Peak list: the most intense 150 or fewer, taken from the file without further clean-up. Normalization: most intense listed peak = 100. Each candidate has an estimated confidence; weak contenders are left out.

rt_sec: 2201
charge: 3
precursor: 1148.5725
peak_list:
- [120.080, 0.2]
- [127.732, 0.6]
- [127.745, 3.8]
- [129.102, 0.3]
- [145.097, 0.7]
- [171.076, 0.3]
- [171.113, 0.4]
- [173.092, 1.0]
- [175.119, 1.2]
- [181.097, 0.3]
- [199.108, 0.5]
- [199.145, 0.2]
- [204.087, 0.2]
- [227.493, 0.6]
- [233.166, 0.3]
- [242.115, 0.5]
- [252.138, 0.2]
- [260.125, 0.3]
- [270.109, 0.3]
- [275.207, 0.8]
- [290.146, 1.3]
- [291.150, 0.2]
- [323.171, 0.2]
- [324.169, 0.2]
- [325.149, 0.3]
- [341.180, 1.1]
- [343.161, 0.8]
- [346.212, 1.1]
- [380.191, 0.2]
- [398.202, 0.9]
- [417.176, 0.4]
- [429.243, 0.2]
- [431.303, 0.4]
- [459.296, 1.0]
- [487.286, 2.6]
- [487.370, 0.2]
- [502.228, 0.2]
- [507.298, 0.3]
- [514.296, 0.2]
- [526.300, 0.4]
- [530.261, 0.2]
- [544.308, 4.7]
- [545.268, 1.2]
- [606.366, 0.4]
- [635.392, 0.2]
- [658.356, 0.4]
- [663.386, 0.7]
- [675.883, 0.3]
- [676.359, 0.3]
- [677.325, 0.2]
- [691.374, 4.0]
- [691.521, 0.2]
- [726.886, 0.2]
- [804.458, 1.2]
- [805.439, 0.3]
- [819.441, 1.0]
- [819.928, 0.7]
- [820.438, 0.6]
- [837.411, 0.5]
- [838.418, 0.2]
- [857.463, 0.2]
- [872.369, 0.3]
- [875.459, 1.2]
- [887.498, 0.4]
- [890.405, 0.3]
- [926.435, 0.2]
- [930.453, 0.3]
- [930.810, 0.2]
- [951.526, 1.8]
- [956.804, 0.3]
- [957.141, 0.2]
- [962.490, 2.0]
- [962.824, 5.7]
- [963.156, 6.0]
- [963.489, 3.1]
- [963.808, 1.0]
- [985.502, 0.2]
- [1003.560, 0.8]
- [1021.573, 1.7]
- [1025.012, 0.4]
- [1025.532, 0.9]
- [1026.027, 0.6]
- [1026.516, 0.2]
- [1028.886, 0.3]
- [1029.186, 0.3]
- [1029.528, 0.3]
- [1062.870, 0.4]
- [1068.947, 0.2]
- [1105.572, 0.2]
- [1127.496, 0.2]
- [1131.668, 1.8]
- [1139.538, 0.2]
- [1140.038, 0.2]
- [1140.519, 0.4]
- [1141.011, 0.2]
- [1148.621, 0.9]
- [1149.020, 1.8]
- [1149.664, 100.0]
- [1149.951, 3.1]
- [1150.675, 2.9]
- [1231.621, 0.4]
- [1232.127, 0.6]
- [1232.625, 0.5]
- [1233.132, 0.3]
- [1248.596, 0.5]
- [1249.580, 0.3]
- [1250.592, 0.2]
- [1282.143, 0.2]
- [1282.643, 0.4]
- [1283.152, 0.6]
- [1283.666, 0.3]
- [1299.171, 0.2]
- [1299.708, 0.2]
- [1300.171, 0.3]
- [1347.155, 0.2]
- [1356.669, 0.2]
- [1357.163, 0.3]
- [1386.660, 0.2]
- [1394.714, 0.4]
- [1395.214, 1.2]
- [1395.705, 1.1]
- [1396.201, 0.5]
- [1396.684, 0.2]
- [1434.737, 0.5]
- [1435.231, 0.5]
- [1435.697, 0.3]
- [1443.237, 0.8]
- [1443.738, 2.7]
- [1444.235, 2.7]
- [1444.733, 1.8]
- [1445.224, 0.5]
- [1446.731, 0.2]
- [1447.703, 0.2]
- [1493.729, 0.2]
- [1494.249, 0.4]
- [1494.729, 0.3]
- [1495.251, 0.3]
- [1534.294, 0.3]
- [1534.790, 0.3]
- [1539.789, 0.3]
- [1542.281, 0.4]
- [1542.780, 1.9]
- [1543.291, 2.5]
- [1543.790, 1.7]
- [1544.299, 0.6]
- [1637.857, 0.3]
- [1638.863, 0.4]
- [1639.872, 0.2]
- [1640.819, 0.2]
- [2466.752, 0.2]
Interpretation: TASTPTPPQTGGGLEPQAN[+0.9840]GETPQVAVVVRPDDR
Reliability: 40%
Peaks accounted for: 145.10 a2, 173.09 b2, 175.12 y1, 242.12 b3-H2O, 260.13 b3, 290.15 y2, 291.15 y2 isotope, 343.16 b4-H2O, 502.23 y4, 675.88 y12++, 819.44 y15++, 1025.01 y19++, 1231.62 y24++, 1232.13 y24++ isotope, 1232.63 y24++ 2nd isotope, 1233.13 y24++ 3rd isotope, 1282.14 y25++, 1282.64 y25++ isotope, 1283.15 y25++ 2nd isotope, 1394.71 y27++, 1395.21 y27++ isotope, 1395.71 y27++ 2nd isotope, 1396.20 y27++ 3rd isotope, 1434.74 y28-NH3++, 1435.23 y28-NH3++ isotope, 1443.24 y28++, 1493.73 y29++, 1542.28 y30++, 1637.86 y15, 1638.86 y15 isotope, 1639.87 y15 2nd isotope

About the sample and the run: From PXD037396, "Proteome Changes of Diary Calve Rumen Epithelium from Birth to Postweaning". The biological material was derived from Bos taurus. Recorded for this sample: strain: Holstein; material: rumen epithelium. Proteolysis was carried out with trypsin. Recorded with HCD fragmentation (instrument: Q Exactive HF).